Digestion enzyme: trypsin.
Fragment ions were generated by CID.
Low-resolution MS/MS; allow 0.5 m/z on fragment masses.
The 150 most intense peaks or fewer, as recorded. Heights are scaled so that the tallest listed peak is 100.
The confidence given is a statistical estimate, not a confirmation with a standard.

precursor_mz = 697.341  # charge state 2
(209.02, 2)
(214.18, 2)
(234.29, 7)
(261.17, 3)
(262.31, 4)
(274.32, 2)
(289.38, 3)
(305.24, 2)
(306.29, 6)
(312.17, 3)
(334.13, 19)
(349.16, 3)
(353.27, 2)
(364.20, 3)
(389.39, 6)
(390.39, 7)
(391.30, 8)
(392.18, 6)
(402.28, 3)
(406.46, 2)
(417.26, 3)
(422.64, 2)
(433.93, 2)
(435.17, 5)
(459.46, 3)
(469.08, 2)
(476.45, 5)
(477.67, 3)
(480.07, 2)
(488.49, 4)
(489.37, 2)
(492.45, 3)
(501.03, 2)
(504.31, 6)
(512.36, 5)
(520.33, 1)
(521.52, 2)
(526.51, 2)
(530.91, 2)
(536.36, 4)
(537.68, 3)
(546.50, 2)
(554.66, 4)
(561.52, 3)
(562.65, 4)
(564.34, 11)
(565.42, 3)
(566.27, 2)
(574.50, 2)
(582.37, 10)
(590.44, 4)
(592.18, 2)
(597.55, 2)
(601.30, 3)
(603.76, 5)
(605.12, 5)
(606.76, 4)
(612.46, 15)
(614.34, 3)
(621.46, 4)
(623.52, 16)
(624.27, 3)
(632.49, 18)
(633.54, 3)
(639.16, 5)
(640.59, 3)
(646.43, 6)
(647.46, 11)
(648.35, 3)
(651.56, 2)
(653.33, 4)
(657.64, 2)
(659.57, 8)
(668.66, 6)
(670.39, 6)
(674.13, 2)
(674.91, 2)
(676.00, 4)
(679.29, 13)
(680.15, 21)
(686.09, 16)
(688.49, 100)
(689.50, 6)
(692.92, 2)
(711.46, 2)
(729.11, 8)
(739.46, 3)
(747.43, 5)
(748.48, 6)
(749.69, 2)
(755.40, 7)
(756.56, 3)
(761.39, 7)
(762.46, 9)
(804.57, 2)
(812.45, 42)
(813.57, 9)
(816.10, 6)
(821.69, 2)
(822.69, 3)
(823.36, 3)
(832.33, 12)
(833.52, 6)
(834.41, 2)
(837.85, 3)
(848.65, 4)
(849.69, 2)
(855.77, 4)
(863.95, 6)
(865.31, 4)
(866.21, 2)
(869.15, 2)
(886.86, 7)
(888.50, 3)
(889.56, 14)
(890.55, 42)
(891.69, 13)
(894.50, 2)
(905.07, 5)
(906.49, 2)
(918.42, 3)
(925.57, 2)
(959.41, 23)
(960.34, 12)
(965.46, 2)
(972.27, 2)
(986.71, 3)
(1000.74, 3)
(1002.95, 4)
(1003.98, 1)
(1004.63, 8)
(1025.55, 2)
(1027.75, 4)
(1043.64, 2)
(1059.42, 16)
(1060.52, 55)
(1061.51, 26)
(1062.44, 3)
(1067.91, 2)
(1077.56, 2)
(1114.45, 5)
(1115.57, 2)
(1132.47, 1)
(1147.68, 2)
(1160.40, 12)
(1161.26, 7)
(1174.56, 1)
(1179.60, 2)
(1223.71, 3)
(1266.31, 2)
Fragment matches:
262.31: y2
306.29: a2
334.13: b2
390.39: y4
391.30: b3
504.31: b4
590.44: y6
614.34: b6-18
632.49: b6
633.54: b6+i
647.46: y7
648.35: y7+i
688.49: precursor-18^2
747.43: b7
762.46: y8
890.55: y10
891.69: y10+i
1004.63: b10
1060.52: y12
Proposed sequence: FWGLGADGTVGAN(+0.98)K
P(correct): 95%
Next best: none in contention
Molecular formula: C63H92N16O20
Calculated mass: 1392.6674 Da
Matched intensity: 34%
Backbone bonds with an ion: 8 of 13
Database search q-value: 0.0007
Precursor neutral mass: 1392.667 Da
Residues whose order the peaks leave open: F1-W2, G5-A6, T9-V10, G11-A12, N13-K14